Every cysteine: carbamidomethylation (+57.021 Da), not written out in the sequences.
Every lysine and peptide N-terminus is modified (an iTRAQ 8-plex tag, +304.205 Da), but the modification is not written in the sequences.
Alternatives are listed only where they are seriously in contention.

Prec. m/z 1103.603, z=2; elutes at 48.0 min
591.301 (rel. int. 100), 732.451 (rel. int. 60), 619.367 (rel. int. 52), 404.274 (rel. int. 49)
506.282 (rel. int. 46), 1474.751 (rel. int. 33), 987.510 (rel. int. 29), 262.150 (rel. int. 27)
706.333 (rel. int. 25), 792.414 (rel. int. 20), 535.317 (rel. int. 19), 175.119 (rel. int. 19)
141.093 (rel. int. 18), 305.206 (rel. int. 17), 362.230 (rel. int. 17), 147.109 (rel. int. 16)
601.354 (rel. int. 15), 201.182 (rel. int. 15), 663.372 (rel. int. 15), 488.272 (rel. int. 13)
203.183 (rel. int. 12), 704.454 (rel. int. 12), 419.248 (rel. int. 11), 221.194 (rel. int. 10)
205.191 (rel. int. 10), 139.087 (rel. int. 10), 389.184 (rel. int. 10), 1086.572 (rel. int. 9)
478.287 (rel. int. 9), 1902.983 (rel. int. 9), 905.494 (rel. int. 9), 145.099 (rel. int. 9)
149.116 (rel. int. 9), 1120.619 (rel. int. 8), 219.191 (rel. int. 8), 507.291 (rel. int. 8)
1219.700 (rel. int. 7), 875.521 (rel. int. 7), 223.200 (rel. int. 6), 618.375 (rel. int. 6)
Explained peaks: 175.119 y1, 262.150 y2, 591.301 y5, 706.333 y6, 987.510 y9, 1086.572 y10, 1474.751 y13, 362.230 b1, 419.248 b2, 506.282 b3, 619.367 b4, 732.451 b5, 1120.619 b8, 1219.700 b9, 488.272 b3-H2O, 601.354 b4-H2O, 478.287 a3, 704.454 a5
Best hit: GGSILPYQVPALN(+0.98)TVESR, 99%
Formula: C91[13C]7H160N25[15N]O31
Matched intensity: 63%
Precursor neutral mass: 2205.191 Da

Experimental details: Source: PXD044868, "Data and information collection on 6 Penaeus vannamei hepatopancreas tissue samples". Derived from Penaeus vannamei. Hepatopancreas protein extraction, iTRAQ labelling of pooled subgroups (3 per group), LC-MS/MS on a Q Exactive HF. Sample details: material: hepatopancreas; treatment: white spot syndrome virus infection; time: 12 h post infection. Proteolysis: trypsin. Mass spectrometer used: Q Exactive HF.